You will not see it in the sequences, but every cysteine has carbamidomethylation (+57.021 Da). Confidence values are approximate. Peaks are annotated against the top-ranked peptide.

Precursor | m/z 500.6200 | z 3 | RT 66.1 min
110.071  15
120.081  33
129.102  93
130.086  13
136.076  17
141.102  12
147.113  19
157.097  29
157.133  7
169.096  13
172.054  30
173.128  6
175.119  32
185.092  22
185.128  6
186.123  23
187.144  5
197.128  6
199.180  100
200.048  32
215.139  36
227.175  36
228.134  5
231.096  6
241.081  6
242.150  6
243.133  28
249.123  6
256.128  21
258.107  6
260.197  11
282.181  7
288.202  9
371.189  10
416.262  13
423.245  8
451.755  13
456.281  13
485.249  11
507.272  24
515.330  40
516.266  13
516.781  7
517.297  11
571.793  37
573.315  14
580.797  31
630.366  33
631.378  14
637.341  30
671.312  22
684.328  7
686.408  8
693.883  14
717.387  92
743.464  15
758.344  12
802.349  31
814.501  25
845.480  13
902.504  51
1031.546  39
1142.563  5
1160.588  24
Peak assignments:
ion	m/z
y1+	175.119
y2+	288.202
y3+	416.262
y4+	515.330
y6+	717.387
y7+	845.480
y7++	423.245
y8+	902.504
y8++	451.755
y9+	1031.546
y10+	1160.588
y10++	580.797
y11++	637.341
y12++	693.883
b2+	227.175
y9-H2O++	507.272
y10-H2O++	571.793
a2+	199.180
int GK	186.123
int IE-CO	215.139
int VQ	228.134
int QL	242.150
int IE	243.133
Potential peptides:
- ILIEEGKSDVQLR [almost certain, 99%]
Mass error: +1.8 ppm
Cleavages seen: 11 of 12
Protein match: Tyrosine-protein kinase (MEDL_33997, A0A8S3SQZ9)
Position in protein: 246-258
Protein's organism: Mytilus edulis
Measured neutral mass: 1498.838 Da
Order taken from the database: S8-D9

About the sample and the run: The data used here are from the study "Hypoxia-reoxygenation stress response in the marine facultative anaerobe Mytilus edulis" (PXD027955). organism=Mytilus edulis. Experimental condition: material: digestive gland mitochondria; extract: phosphoprotein enrichment; treatment: hypoxia-reoxygenation (10 min anoxia, 15 min reoxygenation). Protease: trypsin. Acquisition instrument: Q Exactive.